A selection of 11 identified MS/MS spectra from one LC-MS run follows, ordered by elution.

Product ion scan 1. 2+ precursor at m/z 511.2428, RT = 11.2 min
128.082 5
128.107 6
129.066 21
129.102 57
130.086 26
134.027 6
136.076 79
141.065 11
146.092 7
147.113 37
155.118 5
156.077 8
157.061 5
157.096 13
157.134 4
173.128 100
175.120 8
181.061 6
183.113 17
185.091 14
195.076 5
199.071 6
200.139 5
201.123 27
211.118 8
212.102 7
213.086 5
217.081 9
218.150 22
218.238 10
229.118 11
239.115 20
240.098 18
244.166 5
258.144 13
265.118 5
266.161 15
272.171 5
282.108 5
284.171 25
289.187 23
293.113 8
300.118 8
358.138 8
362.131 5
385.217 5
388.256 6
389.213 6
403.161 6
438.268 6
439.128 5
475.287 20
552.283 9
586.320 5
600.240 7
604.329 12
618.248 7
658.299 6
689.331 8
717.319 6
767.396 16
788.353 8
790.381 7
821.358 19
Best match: TVYC[+58.0055]NVHK (0.90)
Ion assignments:
- 147.11: y1
- 284.17: y2
- 658.30: y5
- 821.36: y6
- 201.12: b2
- 129.10: y1-H2O
- 130.09: y1-NH3
- 266.16: y2-H2O
- 183.11: b2-H2O
- 173.13: a2
- 439.13: internal-YC[+58.0055]N
- 136.08: Y immonium

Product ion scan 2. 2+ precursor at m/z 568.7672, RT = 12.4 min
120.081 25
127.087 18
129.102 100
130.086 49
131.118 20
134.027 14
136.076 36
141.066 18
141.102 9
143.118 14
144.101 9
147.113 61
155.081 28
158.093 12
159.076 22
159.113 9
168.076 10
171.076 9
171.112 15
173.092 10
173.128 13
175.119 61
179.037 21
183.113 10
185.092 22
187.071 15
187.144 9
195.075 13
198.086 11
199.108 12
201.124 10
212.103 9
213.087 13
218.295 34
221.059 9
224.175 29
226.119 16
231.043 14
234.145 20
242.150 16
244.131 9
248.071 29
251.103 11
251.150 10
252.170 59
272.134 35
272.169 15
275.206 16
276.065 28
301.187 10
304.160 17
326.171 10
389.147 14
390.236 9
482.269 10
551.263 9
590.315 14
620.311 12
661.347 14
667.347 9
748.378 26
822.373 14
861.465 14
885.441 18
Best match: NC[+58.0055]LSAAEDKK (0.90)
Ion assignments:
- 147.11: y1
- 275.21: y2
- 390.24: y3
- 590.32: y5
- 661.35: y6
- 748.38: y7
- 861.47: y8
- 276.07: b2
- 389.15: b3
- 129.10: y1-H2O
- 130.09: y1-NH3
- 248.07: a2

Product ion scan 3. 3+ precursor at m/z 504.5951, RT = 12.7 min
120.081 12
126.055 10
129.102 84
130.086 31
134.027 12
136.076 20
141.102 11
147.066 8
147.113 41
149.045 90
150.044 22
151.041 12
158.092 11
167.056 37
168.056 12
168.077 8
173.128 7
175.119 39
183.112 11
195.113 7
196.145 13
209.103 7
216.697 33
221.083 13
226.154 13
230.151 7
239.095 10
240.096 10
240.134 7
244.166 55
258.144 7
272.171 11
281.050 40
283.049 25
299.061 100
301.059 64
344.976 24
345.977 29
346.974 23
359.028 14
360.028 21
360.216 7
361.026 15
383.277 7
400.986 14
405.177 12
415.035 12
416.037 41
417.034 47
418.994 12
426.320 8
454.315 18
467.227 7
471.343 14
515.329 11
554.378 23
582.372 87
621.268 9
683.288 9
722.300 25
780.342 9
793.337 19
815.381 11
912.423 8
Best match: RLLAQHATSEC[+58.0055]PK (0.90)
Ion assignments:
- 147.11: y1
- 244.17: y2
- 405.18: y3
- 722.30: y6
- 793.34: y7
- 383.28: b3
- 454.32: b4
- 582.37: b5
- 360.22: b6++
- 129.10: y1-H2O
- 130.09: y1-NH3
- 226.15: y2-H2O
- 426.32: a4
- 554.38: a5

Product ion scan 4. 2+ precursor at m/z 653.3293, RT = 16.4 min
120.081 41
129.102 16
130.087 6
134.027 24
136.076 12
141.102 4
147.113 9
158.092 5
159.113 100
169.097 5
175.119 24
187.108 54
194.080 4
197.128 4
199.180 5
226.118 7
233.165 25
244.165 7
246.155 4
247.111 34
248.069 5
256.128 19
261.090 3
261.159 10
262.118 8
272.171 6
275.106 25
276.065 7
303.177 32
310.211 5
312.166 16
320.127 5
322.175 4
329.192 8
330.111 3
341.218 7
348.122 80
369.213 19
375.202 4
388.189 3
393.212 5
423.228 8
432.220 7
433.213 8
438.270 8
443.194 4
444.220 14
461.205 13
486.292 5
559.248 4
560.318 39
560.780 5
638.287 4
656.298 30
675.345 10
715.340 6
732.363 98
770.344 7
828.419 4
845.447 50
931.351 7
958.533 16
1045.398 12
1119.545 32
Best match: SVC[+58.0055]LIGDKEQR (0.90)
Ion assignments:
- 175.12: y1
- 303.18: y2
- 432.22: y3
- 560.32: y4
- 675.35: y5
- 732.36: y6
- 845.45: y7
- 423.23: y7++
- 958.53: y8
- 1119.55: y9
- 187.11: b2
- 348.12: b3
- 461.21: b4
- 158.09: y1-NH3
- 715.34: y6-NH3
- 828.42: y7-NH3
- 169.10: b2-H2O
- 330.11: b3-H2O
- 443.19: b4-H2O
- 159.11: a2
- 320.13: a3
- 433.21: a4
- 247.11: internal-C[+58.0055]L-CO
- 261.09: internal-VC[+58.0055]
- 275.11: internal-C[+58.0055]L
- 388.19: internal-C[+58.0055]LI

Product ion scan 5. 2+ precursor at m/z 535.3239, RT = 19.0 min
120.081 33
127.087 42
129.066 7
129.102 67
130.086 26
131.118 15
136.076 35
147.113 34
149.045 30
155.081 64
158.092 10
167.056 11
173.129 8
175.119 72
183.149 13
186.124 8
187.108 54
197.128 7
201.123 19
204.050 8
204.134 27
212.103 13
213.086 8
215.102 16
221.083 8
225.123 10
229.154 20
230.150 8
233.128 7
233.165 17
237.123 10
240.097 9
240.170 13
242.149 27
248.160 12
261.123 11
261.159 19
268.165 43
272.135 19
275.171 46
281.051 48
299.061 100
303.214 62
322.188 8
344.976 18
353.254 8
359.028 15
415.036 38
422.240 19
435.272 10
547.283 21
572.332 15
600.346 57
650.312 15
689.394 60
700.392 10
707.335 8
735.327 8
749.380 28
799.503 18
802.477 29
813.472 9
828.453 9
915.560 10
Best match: GPLLGITDKR (0.99)
Elemental formula: C47H84N14O14
Share of listed intensity explained: 27%
Stretches of unproven order: G1-P2, G5-D8
Ion assignments:
- 175.12: y1
- 303.21: y2
- 689.39: y6
- 802.48: y7
- 915.56: y8
- 155.08: b2
- 268.17: b3
- 158.09: y1-NH3
- 127.09: a2
- 240.17: a3

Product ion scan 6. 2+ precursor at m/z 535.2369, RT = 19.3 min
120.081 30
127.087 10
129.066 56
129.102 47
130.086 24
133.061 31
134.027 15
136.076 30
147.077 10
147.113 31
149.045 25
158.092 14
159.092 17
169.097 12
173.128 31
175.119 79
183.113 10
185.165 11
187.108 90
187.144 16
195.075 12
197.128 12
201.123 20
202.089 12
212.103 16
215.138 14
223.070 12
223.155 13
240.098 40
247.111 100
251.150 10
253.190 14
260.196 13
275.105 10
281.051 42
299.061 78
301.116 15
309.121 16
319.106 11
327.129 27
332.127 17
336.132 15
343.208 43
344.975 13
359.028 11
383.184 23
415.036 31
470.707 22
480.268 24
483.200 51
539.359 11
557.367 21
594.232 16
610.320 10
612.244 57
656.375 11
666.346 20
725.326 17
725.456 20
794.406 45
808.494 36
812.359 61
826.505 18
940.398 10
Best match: EQSLEFC[+58.0055]R (0.90)
Ion assignments:
- 175.12: y1
- 336.13: y2
- 483.20: y3
- 612.24: y4
- 725.33: y5
- 812.36: y6
- 470.71: y7++
- 158.09: y1-NH3
- 319.11: y2-NH3
- 594.23: y4-H2O
- 240.10: b2-H2O
- 327.13: b3-H2O
- 120.08: F immonium

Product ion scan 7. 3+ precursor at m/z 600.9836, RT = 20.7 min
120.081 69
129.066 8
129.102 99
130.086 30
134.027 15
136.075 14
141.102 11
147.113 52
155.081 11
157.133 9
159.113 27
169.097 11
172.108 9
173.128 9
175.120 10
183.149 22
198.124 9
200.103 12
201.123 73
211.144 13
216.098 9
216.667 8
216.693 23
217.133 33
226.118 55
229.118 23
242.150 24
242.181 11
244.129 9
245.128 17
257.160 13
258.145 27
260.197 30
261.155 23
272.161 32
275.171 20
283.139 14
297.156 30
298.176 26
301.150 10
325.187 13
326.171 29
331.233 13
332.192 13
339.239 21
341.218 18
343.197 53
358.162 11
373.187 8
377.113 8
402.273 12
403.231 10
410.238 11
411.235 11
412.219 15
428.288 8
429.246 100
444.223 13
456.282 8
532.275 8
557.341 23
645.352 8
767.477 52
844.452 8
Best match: FPQALTC[+58.0055]NTPLKPANK (0.90)
Ion assignments:
- 147.11: y1
- 261.16: y2
- 332.19: y3
- 429.25: y4
- 557.34: y5
- 767.48: y7
- 245.13: b2
- 373.19: b3
- 444.22: b4
- 129.10: y1-H2O
- 130.09: y1-NH3
- 244.13: y2-NH3
- 411.24: y4-H2O
- 412.22: y4-NH3
- 217.13: a2
- 283.14: internal-PAN
- 297.16: internal-PQA
- 339.24: internal-PLK
- 377.11: internal-TC[+58.0055]N
- 410.24: internal-PQAL
- 120.08: F immonium

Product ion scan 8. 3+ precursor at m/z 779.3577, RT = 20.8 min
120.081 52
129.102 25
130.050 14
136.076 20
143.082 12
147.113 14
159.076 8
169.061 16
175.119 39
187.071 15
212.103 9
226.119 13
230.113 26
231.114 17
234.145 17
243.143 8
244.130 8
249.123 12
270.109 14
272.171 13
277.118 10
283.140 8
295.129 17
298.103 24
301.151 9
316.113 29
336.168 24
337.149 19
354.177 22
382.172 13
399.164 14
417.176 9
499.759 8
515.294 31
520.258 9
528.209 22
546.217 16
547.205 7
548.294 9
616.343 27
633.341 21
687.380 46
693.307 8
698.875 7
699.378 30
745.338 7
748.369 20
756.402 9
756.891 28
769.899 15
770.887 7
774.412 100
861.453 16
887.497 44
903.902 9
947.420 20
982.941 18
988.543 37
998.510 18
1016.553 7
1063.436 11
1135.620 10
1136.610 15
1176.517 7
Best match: AATQASSTESC[+58.0055]DKHLDLALC[+58.0055]R (0.90)
Ion assignments:
- 175.12: y1
- 520.26: y4
- 633.34: y5
- 748.37: y6
- 861.45: y7
- 998.51: y8
- 499.76: y8++
- 745.34: y12++
- 903.90: y15++
- 947.42: y16++
- 982.94: y17++
- 143.08: b2
- 244.13: b3
- 693.31: y11-NH3++
- 226.12: b3-H2O
- 354.18: b4-H2O
- 283.14: internal-ATQ-H2O
- 301.15: internal-ATQ

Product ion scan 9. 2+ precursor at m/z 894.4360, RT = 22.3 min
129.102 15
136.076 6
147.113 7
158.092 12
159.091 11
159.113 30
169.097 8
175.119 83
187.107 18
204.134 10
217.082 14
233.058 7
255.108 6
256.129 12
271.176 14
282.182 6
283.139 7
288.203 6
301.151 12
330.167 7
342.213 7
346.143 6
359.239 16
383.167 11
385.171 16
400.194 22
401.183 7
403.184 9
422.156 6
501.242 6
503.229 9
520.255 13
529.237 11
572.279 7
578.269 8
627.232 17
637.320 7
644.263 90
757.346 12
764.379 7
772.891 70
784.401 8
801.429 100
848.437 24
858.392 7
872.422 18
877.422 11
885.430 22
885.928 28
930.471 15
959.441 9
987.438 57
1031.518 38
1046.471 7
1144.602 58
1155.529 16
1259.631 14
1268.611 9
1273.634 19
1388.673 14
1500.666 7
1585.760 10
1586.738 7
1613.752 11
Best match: AGDREDITEPAIC[+58.0055]ALR (0.90)
Ion assignments:
- 175.12: y1
- 288.20: y2
- 359.24: y3
- 520.26: y4
- 801.43: y7
- 930.47: y8
- 1031.52: y9
- 1144.60: y10
- 1259.63: y11
- 1388.67: y12
- 772.89: y13++
- 400.19: b4
- 529.24: b5
- 644.26: b6
- 757.35: b7
- 858.39: b8
- 987.44: b9
- 1155.53: b11
- 578.27: b11++
- 1268.61: b12
- 1500.67: b14
- 1613.75: b15
- 158.09: y1-NH3
- 271.18: y2-NH3
- 342.21: y3-NH3
- 503.23: y4-NH3
- 784.40: y7-NH3
- 764.38: y13-NH3++
- 383.17: b4-NH3
- 627.23: b6-NH3
- 501.24: a5
- 959.44: a9
- 1585.76: a15
- 885.43: p-H2O++
- 885.93: p-NH3++
- 169.10: internal-PA
- 233.06: internal-C[+58.0055]A
- 282.18: internal-PAI
- 330.17: internal-DIT
- 346.14: internal-AIC[+58.0055]

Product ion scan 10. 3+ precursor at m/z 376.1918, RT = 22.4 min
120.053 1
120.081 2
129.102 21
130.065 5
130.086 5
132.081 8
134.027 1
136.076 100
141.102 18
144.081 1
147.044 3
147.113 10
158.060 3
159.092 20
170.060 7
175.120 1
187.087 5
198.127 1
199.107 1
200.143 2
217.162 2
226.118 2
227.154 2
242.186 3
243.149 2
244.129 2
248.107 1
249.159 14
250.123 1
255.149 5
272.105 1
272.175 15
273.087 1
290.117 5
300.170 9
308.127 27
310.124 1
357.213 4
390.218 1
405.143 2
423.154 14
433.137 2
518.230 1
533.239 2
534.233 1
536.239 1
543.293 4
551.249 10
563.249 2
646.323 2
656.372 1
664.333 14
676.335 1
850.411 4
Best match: YLWLKDC[+58.0055]K (0.90)
Ion assignments:
- 147.11: y1
- 308.13: y2
- 423.15: y3
- 551.25: y4
- 664.33: y5
- 850.41: y6
- 129.10: y1-H2O
- 130.09: y1-NH3
- 290.12: y2-H2O
- 405.14: y3-H2O
- 533.24: y4-H2O
- 646.32: y5-H2O
- 249.16: a2
- 242.19: internal-LK
- 244.13: internal-KD
- 272.18: internal-LW-CO
- 300.17: internal-LW
- 357.21: internal-LKD
- 518.23: internal-LKDC[+58.0055]
- 543.29: internal-WLKD
- 136.08: Y immonium
- 159.09: W immonium

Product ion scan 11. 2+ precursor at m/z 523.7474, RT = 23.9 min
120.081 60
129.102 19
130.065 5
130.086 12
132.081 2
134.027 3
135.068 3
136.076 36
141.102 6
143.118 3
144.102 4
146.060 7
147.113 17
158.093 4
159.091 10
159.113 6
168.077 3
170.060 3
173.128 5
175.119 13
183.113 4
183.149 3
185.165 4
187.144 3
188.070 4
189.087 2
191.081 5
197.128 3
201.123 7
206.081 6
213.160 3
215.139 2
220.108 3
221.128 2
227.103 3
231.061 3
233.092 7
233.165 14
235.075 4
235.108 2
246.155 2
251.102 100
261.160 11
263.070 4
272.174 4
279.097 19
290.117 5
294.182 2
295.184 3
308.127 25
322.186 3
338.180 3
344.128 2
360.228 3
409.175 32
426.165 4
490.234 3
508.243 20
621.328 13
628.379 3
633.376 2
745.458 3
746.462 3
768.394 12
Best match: DYFIVTC[+58.0055]K (0.90)
Ion assignments:
- 147.11: y1
- 308.13: y2
- 409.18: y3
- 508.24: y4
- 621.33: y5
- 768.39: y6
- 279.10: b2
- 426.17: b3
- 129.10: y1-H2O
- 130.09: y1-NH3
- 290.12: y2-H2O
- 490.23: y4-H2O
- 251.10: a2
- 173.13: internal-VT-CO
- 183.11: internal-VT-H2O
- 185.17: internal-IV-CO
- 201.12: internal-VT
- 213.16: internal-IV
- 233.17: internal-FI-CO
- 235.08: internal-TC[+58.0055]-CO
- 261.16: internal-FI
- 263.07: internal-TC[+58.0055]
- 360.23: internal-FIV
- 120.08: F immonium
- 136.08: Y immonium

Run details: The origin of the sample is Mus musculus. Experimental condition: strain: E14 embryonic stem cells; material: cells; treatment: control: 3HA tag only (empty pCAG-3HA); extract: anti-HA immunoprecipitation. Digest: trypsin. How were the spectra acquired? On Q Exactive, using HCD.